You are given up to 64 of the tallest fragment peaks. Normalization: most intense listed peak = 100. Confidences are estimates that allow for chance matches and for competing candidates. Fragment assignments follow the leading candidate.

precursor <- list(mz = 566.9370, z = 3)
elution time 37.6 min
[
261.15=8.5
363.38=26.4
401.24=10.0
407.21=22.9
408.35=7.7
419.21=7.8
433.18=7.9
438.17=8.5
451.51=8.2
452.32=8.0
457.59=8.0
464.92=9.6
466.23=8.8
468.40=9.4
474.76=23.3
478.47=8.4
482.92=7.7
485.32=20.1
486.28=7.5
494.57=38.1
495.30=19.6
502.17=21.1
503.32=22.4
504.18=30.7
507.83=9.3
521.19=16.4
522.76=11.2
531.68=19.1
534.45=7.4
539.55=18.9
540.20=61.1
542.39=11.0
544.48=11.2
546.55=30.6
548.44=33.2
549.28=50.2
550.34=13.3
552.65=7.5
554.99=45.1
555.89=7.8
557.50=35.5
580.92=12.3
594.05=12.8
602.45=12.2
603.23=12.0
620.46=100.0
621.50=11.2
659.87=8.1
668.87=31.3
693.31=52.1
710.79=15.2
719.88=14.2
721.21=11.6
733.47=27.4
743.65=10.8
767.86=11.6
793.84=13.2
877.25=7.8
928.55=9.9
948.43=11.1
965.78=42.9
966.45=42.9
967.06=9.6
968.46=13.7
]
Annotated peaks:
mz,ion
363.38,y3
620.46,y6
733.47,y7
504.18,y10++
719.88,y14++
261.15,b2
693.31,b6
966.45,b9
540.20,b10++
668.87,b13++
948.43,b9-H2O
659.87,b13-H2O++
767.86,b15-H2O++
621.50,y6 iso1
Sequence: MEFDAVGTDLGSISEK
Match confidence: very strong
Calculated monoisotopic mass: 1697.7818 Da
Precursor error: +4.3 ppm
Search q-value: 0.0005
Source protein: Cyclodeaminase/cyclohydrolase family protein (fchA, A0A1F2PCK9)
Location: 1-16

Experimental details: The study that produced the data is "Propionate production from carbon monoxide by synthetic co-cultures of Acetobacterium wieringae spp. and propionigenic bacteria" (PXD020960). Species listed for the study: Acetobacterium wieringae and Anaerotignum neopropionicum DSM 3847. Sample details: strain: Acetobacterium wieringae strain JM + Anaerotignum neopropionicum DSM 3847; material: cell pellet; treatment: carbon monoxide with 20 mM acetate; medium: basal medium with 1 mM formate, 0.1 g/L yeast extract, 20 mM acetate, CO/N2/CO2 (50:30:20) headspace; time: day 15; extract: SDS lysate, in-gel trypsin digest; fraction: gel slice 3. Proteins were subjected to digestion with trypsin. The measurements used LTQ Orbitrap as the mass spectrometer and CID for fragmentation. Low-resolution MS/MS; allow 0.5 m/z on fragment masses.